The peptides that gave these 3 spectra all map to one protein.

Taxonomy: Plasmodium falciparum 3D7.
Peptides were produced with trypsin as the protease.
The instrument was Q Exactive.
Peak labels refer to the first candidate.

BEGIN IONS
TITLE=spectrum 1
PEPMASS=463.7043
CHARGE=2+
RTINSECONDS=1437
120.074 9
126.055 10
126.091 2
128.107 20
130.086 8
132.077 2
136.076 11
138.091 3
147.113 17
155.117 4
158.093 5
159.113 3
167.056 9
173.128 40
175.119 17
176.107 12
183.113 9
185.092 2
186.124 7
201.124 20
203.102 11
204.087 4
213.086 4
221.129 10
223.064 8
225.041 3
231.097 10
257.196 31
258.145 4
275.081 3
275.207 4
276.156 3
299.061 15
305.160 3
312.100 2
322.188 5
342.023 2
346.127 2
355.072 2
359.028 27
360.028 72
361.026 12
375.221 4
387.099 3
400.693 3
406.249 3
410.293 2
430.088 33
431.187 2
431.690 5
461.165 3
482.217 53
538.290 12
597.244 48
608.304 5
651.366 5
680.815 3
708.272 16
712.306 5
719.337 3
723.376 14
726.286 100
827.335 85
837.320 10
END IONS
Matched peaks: [(175.12, "y1"), (322.19, "y2"), (482.22, "y3"), (597.24, "y4"), (726.29, "y5"), (827.34, "y6"), (201.12, "b2"), (158.09, "y1-17"), (305.16, "y2-17"), (708.27, "y5-18"), (183.11, "b2-18"), (173.13, "a2"), (203.10, "int TE-28"), (213.09, "int TE-18"), (231.10, "int TE"), (346.13, "int TEN[Deamidated]")]
Best candidate: VTEN[Deamidated]C[Carbamidomethyl]FR
Confidence: 99%
Next best: none in contention

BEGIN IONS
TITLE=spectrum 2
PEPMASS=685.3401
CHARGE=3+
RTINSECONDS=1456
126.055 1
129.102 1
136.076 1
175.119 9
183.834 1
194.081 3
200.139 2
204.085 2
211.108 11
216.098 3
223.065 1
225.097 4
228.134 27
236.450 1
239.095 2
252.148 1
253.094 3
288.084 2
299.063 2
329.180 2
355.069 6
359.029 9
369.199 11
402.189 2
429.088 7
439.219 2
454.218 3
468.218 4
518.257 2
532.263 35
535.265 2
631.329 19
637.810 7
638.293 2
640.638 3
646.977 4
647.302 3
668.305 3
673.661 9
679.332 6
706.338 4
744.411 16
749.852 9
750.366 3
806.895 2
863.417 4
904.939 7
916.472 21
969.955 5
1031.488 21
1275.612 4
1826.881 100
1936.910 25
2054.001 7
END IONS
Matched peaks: [(175.12, "y1"), (369.20, "y3"), (532.26, "y4"), (631.33, "y5"), (744.41, "y6"), (916.47, "y8"), (1031.49, "y9"), (637.81, "y11^2"), (706.34, "y12^2"), (749.85, "y13^2"), (863.42, "y15^2"), (1826.88, "y16"), (228.13, "b2"), (329.18, "b3"), (904.94, "y16-18^2"), (1936.91, "y17-18"), (211.11, "b2-17"), (200.14, "a2"), (679.33, "precursor-18^3"), (2054.00, "precursor"), (216.10, "int TN"), (225.10, "int SH"), (253.09, "int HD"), (288.08, "int N[Deamidated]GD"), (468.22, "int SHDK"), (136.08, "imm Y")]
Best candidate: VQTNLSHDKN[Deamidated]GDIVYGHR
Confidence: 99%
Next best: none in contention

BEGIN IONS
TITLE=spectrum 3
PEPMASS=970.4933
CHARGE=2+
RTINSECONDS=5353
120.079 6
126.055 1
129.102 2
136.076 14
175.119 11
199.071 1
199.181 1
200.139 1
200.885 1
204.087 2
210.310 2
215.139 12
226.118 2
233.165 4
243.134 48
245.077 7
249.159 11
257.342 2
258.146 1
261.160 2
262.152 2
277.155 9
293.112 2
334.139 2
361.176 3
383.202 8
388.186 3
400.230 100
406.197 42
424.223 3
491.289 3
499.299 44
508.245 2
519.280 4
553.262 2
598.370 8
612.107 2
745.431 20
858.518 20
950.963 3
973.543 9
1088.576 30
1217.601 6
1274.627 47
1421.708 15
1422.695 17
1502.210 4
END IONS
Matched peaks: [(175.12, "y1"), (400.23, "y3"), (499.30, "y4"), (598.37, "y5"), (745.43, "y6"), (858.52, "y7"), (973.54, "y8"), (1088.58, "y9"), (1274.63, "y11"), (1421.71, "y12"), (243.13, "b2"), (406.20, "b3"), (519.28, "b4"), (383.20, "y3-17"), (388.19, "b3-18"), (215.14, "a2"), (491.29, "a4"), (226.12, "int PQ"), (233.17, "int LF-28"), (245.08, "int EN[Deamidated]"), (249.16, "int YL-28"), (261.16, "int LF"), (277.16, "int YL"), (293.11, "int EY"), (334.14, "int FGE"), (424.22, "int YLF"), (553.26, "int EYLF"), (120.08, "imm F"), (136.08, "imm Y")]
Best candidate: IEYLFGEN[Deamidated]DIFVVPQR
Confidence: 99%
Next best: none in contention

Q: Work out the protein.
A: Merozoite surface protein P92 (PF92, Q8ID66).

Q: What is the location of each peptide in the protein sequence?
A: VQTNLSHDKNGDIVYGHR (34-51), VTENCFR (411-417), IEYLFGENDIFVVPQR (639-654).

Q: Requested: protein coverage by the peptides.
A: They cover 5% of the protein, 41 of its 796 residues.